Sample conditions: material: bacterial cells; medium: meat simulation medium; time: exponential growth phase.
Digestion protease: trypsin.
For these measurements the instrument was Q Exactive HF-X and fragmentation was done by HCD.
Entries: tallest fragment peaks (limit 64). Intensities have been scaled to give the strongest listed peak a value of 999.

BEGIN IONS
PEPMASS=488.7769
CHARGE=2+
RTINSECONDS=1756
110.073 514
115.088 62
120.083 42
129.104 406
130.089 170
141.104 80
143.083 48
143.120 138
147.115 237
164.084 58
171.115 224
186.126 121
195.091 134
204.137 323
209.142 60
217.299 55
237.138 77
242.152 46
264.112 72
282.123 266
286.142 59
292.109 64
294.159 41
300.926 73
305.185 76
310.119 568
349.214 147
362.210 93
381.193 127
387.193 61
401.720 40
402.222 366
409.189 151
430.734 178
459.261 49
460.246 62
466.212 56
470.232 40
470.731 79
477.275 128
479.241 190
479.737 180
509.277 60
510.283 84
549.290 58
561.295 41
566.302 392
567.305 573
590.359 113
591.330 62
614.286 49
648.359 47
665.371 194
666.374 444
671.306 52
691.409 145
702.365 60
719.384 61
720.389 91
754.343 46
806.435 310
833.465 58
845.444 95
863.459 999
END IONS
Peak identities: 863.459 = y8, 129.104 = y1-H2O, 806.435 = y7, 147.115 = y1, 171.115 = b2, 130.089 = y1-NH3, 349.214 = y3, 691.409 = y6, 143.120 = a2, 477.275 = y4, 590.359 = y5, 845.444 = y8-H2O, 460.246 = y4-NH3, 387.193 = b4, 286.142 = b3, 459.261 = y4-H2O
Assignment: IGDTIQTTK
ID confidence: 0.99
Modifications: none; Chemical formula: C41H73N11O16; Calculated monoisotopic mass: 975.5237 Da; Precursor error: +15.9 ppm; Intensity explained: 33%; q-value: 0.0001; Protein: UDP-N-acetylmuramoyl-L-alanyl-D-glutamate--2,6-diaminopimelate ligase (murE, A0A1D2LWG4); Location: 140-148; Species: Brochothrix thermosphacta